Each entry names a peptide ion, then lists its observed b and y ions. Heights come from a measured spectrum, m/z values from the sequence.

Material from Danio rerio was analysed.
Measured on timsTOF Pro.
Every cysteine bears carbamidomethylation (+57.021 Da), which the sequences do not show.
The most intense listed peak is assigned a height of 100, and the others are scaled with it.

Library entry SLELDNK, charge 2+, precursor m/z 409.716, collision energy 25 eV
261.156 94 y(2)
330.166 37 b(3)
376.183 51 y(3)
489.267 66 y(4)
618.309 100 y(5)
731.393 25 y(6)

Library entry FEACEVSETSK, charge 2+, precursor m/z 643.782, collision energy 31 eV
234.145 18 y(2)
277.118 88 b(2)
335.193 100 y(3)
348.155 57 b(3)
464.235 49 y(4)
508.186 8 b(4)
551.267 43 y(5)
637.229 17 b(5)
650.336 35 y(6)
736.297 48 b(6)
779.378 65 y(7)
823.329 31 b(7)
939.409 24 y(8)
952.372 16 b(8)
1010.446 44 y(9)
1053.419 26 b(9)
1139.489 27 y(10)

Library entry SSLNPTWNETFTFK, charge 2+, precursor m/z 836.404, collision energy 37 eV
288.155 60 b(3)
294.181 17 y(2)
395.229 18 y(3)
402.198 51 b(4)
499.251 23 b(5)
542.297 21 y(4)
600.299 23 b(6)
643.345 40 y(5)
772.388 50 y(6)
786.378 17 b(7)
886.430 100 y(7)
1072.510 15 y(8)
1173.557 31 y(9)
1270.610 18 y(10)
1384.653 27 y(11)

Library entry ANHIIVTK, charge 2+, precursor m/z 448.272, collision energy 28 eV
248.160 26 y(2)
323.146 100 b(3)
347.229 33 y(3)
436.230 67 b(4)
460.313 21 y(4)
549.314 52 b(5)
573.397 30 y(5)
648.383 15 b(6)
710.456 12 y(6)
749.430 2 b(7)
824.499 3 y(7)

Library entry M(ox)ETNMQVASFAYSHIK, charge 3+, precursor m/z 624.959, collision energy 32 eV
260.197 19 y(2)
378.133 47 b(3)
397.256 100 y(3)
433.232 62 y(7)^2
476.748 38 y(8)^2
484.288 17 y(4)
492.176 62 b(4)
512.267 43 y(9)^2
623.216 29 b(5)
625.830 32 y(11)^2
647.351 7 y(5)
691.350 7 y(12)^2
718.388 44 y(6)
748.372 54 y(13)^2
751.275 18 b(6)
798.896 27 y(14)^2
850.343 61 b(7)
863.417 52 y(15)^2
865.457 24 y(7)
952.489 41 y(8)
1008.412 16 b(9)
1023.526 65 y(9)
1122.594 27 y(10)

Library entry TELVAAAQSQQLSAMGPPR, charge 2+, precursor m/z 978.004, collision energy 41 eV
344.182 53 b(3)
369.224 59 y(3)
426.246 43 y(4)
443.250 100 b(4)
514.287 40 b(5)
557.286 62 y(5)
585.324 32 b(6)
628.324 59 y(6)
656.361 53 b(7)
715.356 60 y(7)
784.420 34 b(8)
828.440 68 y(8)
871.452 29 b(9)
956.498 40 y(9)
999.511 28 b(10)
1084.557 32 y(10)
1127.569 13 b(11)
1171.589 13 y(11)
1299.647 37 y(12)
1398.722 62 b(14)
1512.759 62 y(15)
1586.784 65 b(16)

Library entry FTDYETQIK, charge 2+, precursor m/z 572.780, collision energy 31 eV
249.123 70 b(2)
260.197 41 y(2)
364.150 39 b(3)
388.255 10 y(3)
489.303 82 y(4)
527.214 100 b(4)
618.346 76 y(5)
656.256 35 b(5)
757.304 37 b(6)
781.409 37 y(6)
885.362 38 b(7)
896.436 65 y(7)
997.484 50 y(8)
998.447 36 b(8)

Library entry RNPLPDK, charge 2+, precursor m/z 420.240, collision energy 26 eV
262.140 24 y(2)
271.151 55 b(2)
359.193 36 y(3)
368.204 63 b(3)
472.277 40 y(4)
481.288 84 b(4)
578.341 39 b(5)
683.372 42 y(6)
693.368 100 b(6)

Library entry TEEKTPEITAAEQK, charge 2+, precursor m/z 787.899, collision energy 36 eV
231.098 31 b(2)
275.171 38 y(2)
360.140 72 b(3)
404.214 40 y(3)
475.251 37 y(4)
488.235 70 b(4)
546.288 57 y(5)
589.283 100 b(5)
647.336 74 y(6)
686.336 9 b(6)
760.420 30 y(7)
815.378 9 b(7)
889.463 28 y(8)
928.462 9 b(8)
986.515 17 y(9)
1029.510 28 b(9)
1087.563 21 y(10)
1100.547 15 b(10)
1215.658 21 y(11)

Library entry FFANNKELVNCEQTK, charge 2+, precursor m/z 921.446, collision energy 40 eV
295.144 29 b(2)
366.181 79 b(3)
376.219 70 y(3)
480.224 14 b(4)
505.262 100 y(4)
594.267 44 b(5)
665.292 46 y(5)
722.362 13 b(6)
779.335 53 y(6)
851.405 49 b(7)
878.404 66 y(7)
964.489 54 b(8)
991.488 56 y(8)
1063.557 30 b(9)
1120.530 54 y(9)
1248.625 44 y(10)
1337.631 14 b(11)

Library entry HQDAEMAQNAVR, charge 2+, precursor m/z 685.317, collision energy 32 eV
266.125 26 b(2)
345.224 7 y(3)
381.152 32 b(3)
452.189 20 b(4)
459.267 20 y(4)
581.231 93 b(5)
587.326 39 y(5)
658.363 99 y(6)
712.272 15 b(6)
783.309 29 b(7)
789.404 100 y(7)
918.446 44 y(8)
989.483 32 y(9)
1096.448 6 b(10)
1104.510 42 y(10)
1195.516 15 b(11)
1232.569 16 y(11)

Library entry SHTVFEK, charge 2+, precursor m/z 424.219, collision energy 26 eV
225.098 81 b(2)
276.155 64 y(2)
326.146 71 b(3)
423.224 72 y(3)
425.214 100 b(4)
522.292 28 y(4)
572.283 88 b(5)
623.340 41 y(5)
701.325 54 b(6)